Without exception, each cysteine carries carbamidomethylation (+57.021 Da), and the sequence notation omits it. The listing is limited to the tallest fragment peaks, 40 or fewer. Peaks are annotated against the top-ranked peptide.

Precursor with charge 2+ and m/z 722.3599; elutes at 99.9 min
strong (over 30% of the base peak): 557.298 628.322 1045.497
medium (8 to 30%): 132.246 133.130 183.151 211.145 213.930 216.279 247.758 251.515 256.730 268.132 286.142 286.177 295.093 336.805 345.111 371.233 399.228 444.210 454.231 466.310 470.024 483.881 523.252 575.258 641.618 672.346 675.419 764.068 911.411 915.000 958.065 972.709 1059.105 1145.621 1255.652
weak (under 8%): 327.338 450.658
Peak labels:
* 1045.497 = y8
* 523.252 = y8++
* 1255.652 = y10
* 628.322 = y10++
* 286.142 = b3
* 399.228 = b4
* 268.132 = b3-H2O
* 454.231 = b8-H2O++
* 371.233 = a4
* 183.151 = internal-PL-CO
* 211.145 = internal-PL
Top hit: TSPLPDKWANSK[Succinyl] [75%]; alternatively TSPLPDK[Succinyl]WANSK [15%]
Too few site-determining ions to place the modification firmly.
Precursor neutral mass: 1442.705 Da

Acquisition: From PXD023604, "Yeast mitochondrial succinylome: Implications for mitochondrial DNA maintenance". The specimen is from Saccharomyces cerevisiae. Experimental condition: material: mitochondria (mitoplasts); genotype: wild type; extract: anti-succinyllysine enrichment. Digest: trypsin. Run on LTQ Orbitrap Elite, fragmented with HCD.